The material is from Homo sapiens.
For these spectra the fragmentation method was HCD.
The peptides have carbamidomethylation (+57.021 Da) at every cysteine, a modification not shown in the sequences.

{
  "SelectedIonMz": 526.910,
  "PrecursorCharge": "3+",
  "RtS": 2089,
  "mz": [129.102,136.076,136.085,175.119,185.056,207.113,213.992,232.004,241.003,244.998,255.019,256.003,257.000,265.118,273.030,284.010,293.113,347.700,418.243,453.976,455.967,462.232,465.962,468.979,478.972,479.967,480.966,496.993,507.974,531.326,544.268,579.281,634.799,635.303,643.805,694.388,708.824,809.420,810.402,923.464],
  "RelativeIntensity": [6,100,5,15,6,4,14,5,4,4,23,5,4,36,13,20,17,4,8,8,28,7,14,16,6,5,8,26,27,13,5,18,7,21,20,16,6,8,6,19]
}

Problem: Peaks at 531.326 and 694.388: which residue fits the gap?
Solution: That is a gap of 163.062, so it matches tyrosine (Y) (residue mass 163.063).

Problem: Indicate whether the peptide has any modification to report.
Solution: No, none to report.

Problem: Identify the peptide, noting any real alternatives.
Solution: YEEAYNDYLKDR
Assignment confidence: highly likely, 90%
Other candidates: none in contention

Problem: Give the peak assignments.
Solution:
136.076 → imm(Y)
175.119 → y1
265.118 → a2
293.113 → b2
347.700 → y5^2
418.243 → y3
462.232 → y7^2
531.326 → y4
579.281 → y9^2
634.799 → y10-18^2
643.805 → y10^2
694.388 → y5
809.420 → y6
923.464 → y7

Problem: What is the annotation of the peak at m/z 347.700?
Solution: m/z 347.700, ion y5^2, the last 5 residues (YLKDR), charge 2+.

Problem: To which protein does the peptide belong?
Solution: Tetraspanin-2 (TSPAN2, O60636), residues 124 to 135.